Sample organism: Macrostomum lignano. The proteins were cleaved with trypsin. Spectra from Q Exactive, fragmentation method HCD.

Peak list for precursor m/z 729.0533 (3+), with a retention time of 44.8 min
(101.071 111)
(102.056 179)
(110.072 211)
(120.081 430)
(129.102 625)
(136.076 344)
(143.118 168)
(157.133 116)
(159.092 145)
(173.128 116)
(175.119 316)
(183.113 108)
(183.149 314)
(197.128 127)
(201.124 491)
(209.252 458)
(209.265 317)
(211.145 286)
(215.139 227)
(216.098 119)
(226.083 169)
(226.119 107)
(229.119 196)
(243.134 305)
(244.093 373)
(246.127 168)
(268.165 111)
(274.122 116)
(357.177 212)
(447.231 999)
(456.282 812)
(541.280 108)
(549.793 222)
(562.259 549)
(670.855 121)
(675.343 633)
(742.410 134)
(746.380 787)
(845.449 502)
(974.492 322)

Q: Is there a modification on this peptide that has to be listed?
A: Nope.

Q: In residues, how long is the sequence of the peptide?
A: It has 19 residues.

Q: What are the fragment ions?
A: 101.071: imm(Q) | 102.056: imm(E) | 129.102: b2²⁺ | 175.119: y1 | 201.124: internal DI-CO | 215.139: internal LE-CO | 216.098: internal QD-CO | 229.119: internal DI | 243.134: internal LE | 244.093: internal QD | 357.177: internal QDI | 447.231: y4 | 541.280: b9-NH3²⁺ | 549.793: b9²⁺ | 562.259: y5 | 670.855: b11²⁺ | 675.343: y6 | 742.410: b6 | 746.380: y7 | 845.449: y8 | 974.492: y9

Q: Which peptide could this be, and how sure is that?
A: KKLEQDINELEVALDSANR (confidence 0.99)